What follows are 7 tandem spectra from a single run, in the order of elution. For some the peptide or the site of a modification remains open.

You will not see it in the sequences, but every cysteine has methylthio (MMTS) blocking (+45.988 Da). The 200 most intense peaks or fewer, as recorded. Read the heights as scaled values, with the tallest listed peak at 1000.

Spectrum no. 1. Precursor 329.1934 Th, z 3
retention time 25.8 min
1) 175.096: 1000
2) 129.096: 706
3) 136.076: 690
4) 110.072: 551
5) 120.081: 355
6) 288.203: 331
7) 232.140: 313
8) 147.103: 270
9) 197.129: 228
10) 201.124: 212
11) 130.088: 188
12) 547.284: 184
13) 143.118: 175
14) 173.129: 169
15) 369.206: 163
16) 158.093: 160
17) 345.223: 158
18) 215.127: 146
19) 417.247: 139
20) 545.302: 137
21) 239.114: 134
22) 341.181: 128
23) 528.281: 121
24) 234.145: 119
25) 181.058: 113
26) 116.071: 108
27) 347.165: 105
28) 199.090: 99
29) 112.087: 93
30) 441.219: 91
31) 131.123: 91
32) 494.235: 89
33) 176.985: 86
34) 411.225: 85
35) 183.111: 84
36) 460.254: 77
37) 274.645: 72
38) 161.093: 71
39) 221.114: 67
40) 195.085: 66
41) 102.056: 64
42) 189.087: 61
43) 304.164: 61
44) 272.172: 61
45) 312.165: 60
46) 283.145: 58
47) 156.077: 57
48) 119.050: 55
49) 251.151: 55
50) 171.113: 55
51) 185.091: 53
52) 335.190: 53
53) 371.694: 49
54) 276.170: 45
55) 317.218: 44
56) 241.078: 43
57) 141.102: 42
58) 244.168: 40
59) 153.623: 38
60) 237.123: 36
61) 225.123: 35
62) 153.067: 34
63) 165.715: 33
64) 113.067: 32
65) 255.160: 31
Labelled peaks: nothing assigned
Candidate peptides: no peptide assigned
Neutral mass: 984.558 Da

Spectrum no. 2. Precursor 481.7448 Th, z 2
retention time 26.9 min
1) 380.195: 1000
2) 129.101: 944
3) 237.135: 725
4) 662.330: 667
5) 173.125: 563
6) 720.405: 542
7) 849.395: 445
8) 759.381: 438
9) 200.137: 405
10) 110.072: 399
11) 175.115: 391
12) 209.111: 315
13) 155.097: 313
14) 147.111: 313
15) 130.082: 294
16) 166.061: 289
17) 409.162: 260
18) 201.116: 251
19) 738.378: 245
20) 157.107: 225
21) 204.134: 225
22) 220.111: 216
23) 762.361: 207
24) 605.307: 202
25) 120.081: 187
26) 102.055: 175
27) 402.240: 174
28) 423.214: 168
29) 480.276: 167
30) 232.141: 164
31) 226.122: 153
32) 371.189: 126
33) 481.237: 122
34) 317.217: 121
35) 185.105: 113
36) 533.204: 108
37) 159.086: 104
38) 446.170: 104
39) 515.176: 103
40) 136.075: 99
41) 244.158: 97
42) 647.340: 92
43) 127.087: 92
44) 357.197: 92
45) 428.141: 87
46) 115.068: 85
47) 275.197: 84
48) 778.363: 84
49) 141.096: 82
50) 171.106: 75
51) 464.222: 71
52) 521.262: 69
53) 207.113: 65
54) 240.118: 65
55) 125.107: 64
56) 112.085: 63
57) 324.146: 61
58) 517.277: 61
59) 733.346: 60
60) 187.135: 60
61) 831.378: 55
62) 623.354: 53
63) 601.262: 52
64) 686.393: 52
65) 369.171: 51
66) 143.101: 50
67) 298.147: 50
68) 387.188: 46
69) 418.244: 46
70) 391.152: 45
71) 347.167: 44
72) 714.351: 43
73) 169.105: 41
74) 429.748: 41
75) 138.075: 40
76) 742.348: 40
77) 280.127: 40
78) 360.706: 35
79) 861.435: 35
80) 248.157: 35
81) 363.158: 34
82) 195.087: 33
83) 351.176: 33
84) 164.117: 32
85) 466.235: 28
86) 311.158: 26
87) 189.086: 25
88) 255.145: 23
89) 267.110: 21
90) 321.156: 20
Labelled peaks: 147.111 (y1 +K); 204.134 (y2 +G); 317.217 (y3 +I); 647.340 (y6 +DNT); 762.361 (y7 +D); 849.395 (y8 +S); 129.101 (y1-H2O); 831.378 (y8-H2O); 173.125 (a2)
Candidate peptides:
1) LSDDNTIGK [fairly high, 85%]
Error: +3.5 ppm; Neutral mass: 961.475 Da

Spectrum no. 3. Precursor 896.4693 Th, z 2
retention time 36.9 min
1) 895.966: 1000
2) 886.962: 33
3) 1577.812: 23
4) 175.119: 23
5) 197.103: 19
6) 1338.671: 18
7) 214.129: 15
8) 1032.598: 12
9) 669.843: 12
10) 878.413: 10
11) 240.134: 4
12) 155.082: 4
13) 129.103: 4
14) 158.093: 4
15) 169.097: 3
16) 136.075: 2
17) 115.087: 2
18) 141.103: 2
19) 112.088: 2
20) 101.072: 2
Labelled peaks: nothing assigned
Candidate peptides: no peptide assigned
Neutral mass: 1790.924 Da

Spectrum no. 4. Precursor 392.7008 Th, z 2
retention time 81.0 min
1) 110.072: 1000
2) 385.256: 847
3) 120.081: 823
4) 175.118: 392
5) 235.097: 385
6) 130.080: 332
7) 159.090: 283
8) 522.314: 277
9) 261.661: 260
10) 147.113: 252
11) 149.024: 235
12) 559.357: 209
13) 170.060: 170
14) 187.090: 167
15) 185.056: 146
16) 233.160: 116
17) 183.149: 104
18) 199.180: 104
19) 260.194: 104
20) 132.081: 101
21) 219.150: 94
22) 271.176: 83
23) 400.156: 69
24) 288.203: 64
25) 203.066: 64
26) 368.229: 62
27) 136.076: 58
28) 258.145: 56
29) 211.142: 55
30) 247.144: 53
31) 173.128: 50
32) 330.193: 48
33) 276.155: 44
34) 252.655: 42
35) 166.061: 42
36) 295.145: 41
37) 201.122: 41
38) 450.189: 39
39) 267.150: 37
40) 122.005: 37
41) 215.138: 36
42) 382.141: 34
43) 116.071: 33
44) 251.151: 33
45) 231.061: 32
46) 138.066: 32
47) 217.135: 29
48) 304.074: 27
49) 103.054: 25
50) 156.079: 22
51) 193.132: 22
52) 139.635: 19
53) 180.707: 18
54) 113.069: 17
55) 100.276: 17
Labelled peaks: nothing assigned
Candidate peptides: no peptide assigned
Neutral mass: 783.387 Da

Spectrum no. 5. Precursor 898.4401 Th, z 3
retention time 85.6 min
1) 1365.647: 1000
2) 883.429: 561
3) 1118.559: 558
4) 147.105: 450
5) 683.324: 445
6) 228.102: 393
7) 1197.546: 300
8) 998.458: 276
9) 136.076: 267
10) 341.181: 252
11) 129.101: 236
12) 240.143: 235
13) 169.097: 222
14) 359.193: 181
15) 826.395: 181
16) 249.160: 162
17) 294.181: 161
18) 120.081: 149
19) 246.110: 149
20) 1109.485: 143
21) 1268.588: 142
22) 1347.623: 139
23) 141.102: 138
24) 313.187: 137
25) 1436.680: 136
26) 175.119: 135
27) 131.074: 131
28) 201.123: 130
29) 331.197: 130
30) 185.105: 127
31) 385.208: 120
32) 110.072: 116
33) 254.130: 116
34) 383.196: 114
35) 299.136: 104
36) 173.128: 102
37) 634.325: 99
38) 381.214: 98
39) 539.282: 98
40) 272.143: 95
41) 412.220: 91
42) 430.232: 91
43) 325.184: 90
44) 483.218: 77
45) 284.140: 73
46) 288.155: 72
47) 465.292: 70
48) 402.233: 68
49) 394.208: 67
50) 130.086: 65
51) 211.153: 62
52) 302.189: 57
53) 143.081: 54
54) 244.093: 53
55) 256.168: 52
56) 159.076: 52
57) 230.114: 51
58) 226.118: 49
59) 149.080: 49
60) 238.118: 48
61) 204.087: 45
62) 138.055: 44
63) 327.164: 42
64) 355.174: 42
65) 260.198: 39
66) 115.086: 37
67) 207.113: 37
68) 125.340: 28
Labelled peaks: nothing assigned
Candidate peptides: no peptide assigned
Neutral mass: 2692.298 Da

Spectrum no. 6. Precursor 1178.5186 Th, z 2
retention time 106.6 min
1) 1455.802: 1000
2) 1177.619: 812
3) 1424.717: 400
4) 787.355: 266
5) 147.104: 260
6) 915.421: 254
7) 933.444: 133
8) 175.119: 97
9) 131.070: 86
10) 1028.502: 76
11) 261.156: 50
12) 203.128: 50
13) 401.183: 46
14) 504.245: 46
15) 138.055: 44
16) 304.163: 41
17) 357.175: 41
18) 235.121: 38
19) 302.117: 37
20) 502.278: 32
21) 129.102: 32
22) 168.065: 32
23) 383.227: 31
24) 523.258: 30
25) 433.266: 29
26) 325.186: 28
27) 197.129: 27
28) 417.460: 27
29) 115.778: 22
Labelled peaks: 175.119 (y1 +R); 304.163 (y2 +E); 504.245 (y4 +AE); 787.355 (y7 +PGE); 915.421 (y8 +Q); 1028.502 (y9 +L); 1424.717 (y12 +PWL)
Candidate peptides:
1) GDGDGDGSAAEPWLLQPGEAEER [fairly high, 90%]
Error: -1.0 ppm; Taxon: Gallus gallus; Neutral mass: 2355.023 Da

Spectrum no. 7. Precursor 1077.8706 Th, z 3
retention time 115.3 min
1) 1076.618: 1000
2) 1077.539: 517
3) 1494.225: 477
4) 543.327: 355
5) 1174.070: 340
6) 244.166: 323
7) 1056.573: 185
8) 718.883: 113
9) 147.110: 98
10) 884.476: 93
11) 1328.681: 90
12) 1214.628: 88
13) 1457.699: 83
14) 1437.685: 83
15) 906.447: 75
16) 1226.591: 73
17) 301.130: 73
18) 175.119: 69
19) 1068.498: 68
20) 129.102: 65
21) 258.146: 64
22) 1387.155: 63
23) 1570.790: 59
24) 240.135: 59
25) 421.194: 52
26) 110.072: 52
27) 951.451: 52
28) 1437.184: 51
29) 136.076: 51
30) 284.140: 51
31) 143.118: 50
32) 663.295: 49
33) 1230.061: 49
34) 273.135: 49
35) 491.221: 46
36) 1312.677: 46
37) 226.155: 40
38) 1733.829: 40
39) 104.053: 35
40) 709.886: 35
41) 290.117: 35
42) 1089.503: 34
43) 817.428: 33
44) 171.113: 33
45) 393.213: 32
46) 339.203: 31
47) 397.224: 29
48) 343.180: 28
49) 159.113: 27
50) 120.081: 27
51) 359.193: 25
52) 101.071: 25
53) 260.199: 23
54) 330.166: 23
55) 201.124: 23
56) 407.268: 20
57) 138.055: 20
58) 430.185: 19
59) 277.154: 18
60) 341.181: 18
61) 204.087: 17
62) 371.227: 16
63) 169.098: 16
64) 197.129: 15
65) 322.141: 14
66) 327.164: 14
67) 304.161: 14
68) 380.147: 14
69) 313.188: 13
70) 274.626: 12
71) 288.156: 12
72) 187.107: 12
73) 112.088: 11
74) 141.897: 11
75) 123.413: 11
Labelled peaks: nothing assigned
Candidate peptides: not identified
Neutral mass: 3230.590 Da

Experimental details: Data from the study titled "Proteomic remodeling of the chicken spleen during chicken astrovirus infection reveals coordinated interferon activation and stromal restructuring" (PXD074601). The material is from Gallus gallus. The study asks how chicken astrovirus infection, linked to white chick syndrome, changes the spleen proteome. Twenty-one-day-old specific-pathogen-free White Leghorn chickens were orally infected with the virus or given PBS, and spleens taken 4 days later were compared by label-free quantitative proteomics and integrated with earlier RNA-seq data. Experimental condition: strain: specific-pathogen-free White Leghorn; material: spleen; time: 4 days post-infection. Digested with trypsin. These spectra were measured on Q Exactive.